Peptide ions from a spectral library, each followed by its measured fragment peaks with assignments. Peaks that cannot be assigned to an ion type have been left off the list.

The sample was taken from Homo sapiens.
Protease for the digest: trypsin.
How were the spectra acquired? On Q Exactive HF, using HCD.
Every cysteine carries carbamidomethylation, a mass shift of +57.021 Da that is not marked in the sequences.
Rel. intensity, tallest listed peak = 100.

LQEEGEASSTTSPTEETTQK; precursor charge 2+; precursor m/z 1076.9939
187.073   30 (internal EG)
225.127   30 (b2-17)
242.151   100 (b2)
258.112   30 (internal QE)
258.147   17 (y2-17)
259.092   15 (internal EE)
371.192   34 (b3)
387.154   19 (internal QEE)
477.269   27 (y4)
500.239   15 (b4)
557.259   14 (b5)
606.313   17 (y5)
735.350   16 (y6)
933.455   93 (y8)
1020.495   58 (y9)
1121.529   34 (y10)
1222.597   34 (y11)
1309.611   67 (y12)
1396.661   69 (y13)
1467.705   60 (y14)
1653.757   26 (y16)
1654.760   40 (y16 isotope)
Posterior probability: 99%

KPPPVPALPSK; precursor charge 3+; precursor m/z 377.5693
129.104   30 (y1-18)
130.087   15 (y1-17)
147.114   49 (y1)
226.159   25 (b2)
234.147   15 (y2)
294.184   20 (internal PPV)
306.691   22 (y6^2)
323.209   66 (b3)
331.200   100 (y3)
391.236   17 (internal PPPV)
420.263   45 (b4)
444.284   29 (y4)
515.323   22 (y5)
519.330   31 (b5)
612.373   43 (y6)
Posterior probability: 99%

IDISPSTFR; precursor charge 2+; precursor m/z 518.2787
120.082   17 (imm(F))
175.120   36 (y1)
201.125   55 (a2)
229.120   71 (b2)
510.270   16 (y4)
607.323   100 (y5)
694.356   99 (y6)
807.440   78 (y7)
922.467   69 (y8)
Posterior probability: 99%

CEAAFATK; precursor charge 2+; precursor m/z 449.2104
120.082   45 (imm(F))
129.104   71 (y1-18)
130.088   41 (y1-17)
133.044   44 (a1)
147.114   72 (y1)
248.163   55 (y2)
262.087   100 (a2)
290.083   48 (b2)
290.151   37 (internal AAF)
319.200   46 (y3)
361.119   29 (b3)
466.271   36 (y4)
537.304   45 (y5)
608.344   95 (y6)
719.373   18 (y7-18)
737.385   37 (y7)
Posterior probability: 99%

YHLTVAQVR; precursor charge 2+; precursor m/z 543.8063
110.072   32 (imm(H))
136.077   16 (imm(Y))
158.094   9 (y1-17)
175.120   45 (y1)
257.164   13 (y2-17)
272.163   16 (internal TVA)
273.136   27 (a2)
301.131   78 (b2)
414.215   16 (b3)
462.278   22 (y8^2)
473.285   10 (y4)
673.403   69 (y6)
786.487   100 (y7)
Posterior probability: 99%

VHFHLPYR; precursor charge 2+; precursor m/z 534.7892
110.072   100 (imm(H))
120.082   69 (imm(F))
136.077   85 (imm(Y))
175.121   62 (y1)
237.136   69 (b2)
435.236   40 (y3)
548.319   31 (y4)
685.388   68 (y5)
832.453   100 (y6)
Posterior probability: 99%